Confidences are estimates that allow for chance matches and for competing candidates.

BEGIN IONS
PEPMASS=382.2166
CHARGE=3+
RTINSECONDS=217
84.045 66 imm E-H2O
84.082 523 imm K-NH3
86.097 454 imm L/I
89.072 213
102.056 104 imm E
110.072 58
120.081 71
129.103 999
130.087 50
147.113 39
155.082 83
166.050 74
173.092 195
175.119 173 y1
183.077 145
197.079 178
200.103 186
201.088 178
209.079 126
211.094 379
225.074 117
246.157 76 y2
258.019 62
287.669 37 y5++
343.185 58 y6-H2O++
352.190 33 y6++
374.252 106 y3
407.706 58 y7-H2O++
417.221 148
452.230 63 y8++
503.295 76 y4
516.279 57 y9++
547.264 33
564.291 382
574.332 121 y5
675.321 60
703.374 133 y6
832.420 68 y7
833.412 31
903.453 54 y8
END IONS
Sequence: LKAEEAEKAR [99%]
Formula: C48H85N15O17
Mass error: +2.8 ppm
Backbone bonds with an ion: 9 of 9
Protein match: OmpA-like domain-containing protein (NITMOv2_2507, A0A0K2GD97)
Measured neutral mass: 1143.628 Da

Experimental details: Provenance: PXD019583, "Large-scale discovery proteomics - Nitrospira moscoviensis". The sample was obtained from Nitrospira moscoviensis. Sample details: strain: M-1; genome: NZ_CP011801.1; material: cells; medium: NOB mineral salts medium with nitrite; setting: membrane bioreactor, steady state; extract: membrane protein fraction (DDM solubilised). The digest was prepared with trypsin. The measurements were made on Q Exactive.